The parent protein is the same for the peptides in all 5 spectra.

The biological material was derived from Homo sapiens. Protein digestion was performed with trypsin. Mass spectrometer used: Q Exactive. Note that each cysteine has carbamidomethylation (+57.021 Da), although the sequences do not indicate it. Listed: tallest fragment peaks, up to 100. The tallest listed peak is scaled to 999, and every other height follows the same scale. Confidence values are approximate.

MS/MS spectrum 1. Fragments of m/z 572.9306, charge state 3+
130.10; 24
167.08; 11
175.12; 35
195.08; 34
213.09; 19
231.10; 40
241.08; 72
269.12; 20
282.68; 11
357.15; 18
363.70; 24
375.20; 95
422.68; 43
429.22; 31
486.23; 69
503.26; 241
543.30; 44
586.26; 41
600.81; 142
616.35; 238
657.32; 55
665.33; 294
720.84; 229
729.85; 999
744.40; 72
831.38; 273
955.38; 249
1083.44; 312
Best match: EEEEDRGQQLQAER (99%)
Peak labels: y12 2+ (729.85); b9-H2O (1083.44); y11 2+ (665.33); b8-H2O (955.38); y4 (503.26); y5 (616.35); y12-H2O 2+ (720.84); y10 2+ (600.81); y3 (375.20); y6 (744.40); b2-H2O (241.08); y4-NH3 (486.23); y9 2+ (543.30); a2 (231.10); y1 (175.12); y6-H2O 2+ (363.70)

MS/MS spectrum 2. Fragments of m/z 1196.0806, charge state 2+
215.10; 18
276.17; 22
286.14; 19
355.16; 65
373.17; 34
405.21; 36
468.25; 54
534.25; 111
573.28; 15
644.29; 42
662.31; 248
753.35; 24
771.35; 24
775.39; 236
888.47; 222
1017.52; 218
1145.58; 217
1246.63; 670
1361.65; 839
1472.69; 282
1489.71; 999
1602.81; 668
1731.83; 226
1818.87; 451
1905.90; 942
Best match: DVASLSSQ[+0.9840]LQDTQELLQEETR (99%)
Peak labels: y12 (1489.71); y16 (1905.90); y11 (1361.65); y10 (1246.63); y15 (1818.87); y12-NH3 (1472.69); y5 (662.31); y6 (775.39); y14 (1731.83); y7 (888.47); y8 (1017.52); y9 (1145.58); y4 (534.25); b4-H2O (355.16); b5-H2O (468.25); y5-H2O (644.29); y3 (405.21); b4 (373.17); b8-H2O (771.35); y2 (276.17); b3 (286.14); b2 (215.10); b6 (573.28)

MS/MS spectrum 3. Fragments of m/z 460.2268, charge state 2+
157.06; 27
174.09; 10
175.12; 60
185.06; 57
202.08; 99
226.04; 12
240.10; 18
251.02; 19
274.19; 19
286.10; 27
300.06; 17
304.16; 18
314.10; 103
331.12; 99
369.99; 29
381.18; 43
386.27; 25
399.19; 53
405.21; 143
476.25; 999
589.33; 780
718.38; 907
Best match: SNELATER (99%)
Peak labels: y4 (476.25); y6 (718.38); y5 (589.33); y3 (405.21); b3-NH3 (314.10); b2 (202.08); b3 (331.12); y1 (175.12); b2-NH3 (185.06); y2 (304.16); a2 (174.09)

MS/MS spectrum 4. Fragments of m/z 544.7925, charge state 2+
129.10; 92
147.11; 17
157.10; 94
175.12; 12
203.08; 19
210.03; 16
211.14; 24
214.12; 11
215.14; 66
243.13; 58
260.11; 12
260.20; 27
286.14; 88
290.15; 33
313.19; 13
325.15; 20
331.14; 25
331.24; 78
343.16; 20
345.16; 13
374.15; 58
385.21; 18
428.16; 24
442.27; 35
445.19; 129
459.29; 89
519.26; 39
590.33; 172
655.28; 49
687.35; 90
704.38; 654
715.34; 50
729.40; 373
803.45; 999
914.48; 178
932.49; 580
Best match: [+43.0058]-LEVNMQALK (85%)
Peak labels: y7 (803.45); y6 (704.38); y8 (932.49); y8-H2O (914.48); y5 (590.33); int NMQA (445.19); b1 (157.10); a1 (129.10); y6-NH3 (687.35); y4 (459.29); b2 (286.14); y3 (331.24); int NMQ (374.15); y4-NH3 (442.27); y2 (260.20); int MQA (331.14); int EVN-H2O (325.15); int EVN (343.16); b3 (385.21); y1 (147.11); int QAL (313.19); int VNM (345.16); int MQ (260.11); int VN (214.12)

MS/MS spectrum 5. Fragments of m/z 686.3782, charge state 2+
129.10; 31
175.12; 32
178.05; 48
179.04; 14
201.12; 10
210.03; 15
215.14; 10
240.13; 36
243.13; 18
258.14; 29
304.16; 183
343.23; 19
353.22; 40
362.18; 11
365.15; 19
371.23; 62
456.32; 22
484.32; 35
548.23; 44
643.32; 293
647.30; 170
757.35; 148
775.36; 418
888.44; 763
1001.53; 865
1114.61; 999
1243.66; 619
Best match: KEILLQVEDER (99%)
Peak labels: y9 (1114.61); y8 (1001.53); y7 (888.44); y10 (1243.66); y6 (775.36); y2 (304.16); y5 (647.30); y6-H2O (757.35); b3 (371.23); y4 (548.23); b3-H2O (353.22); b2-H2O (240.13); b4 (484.32); y1 (175.12); b2 (258.14); a4 (456.32); a3 (343.23); int EI (243.13); int EI-CO (215.14)

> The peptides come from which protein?
Myosin-11 (MYH11, P35749).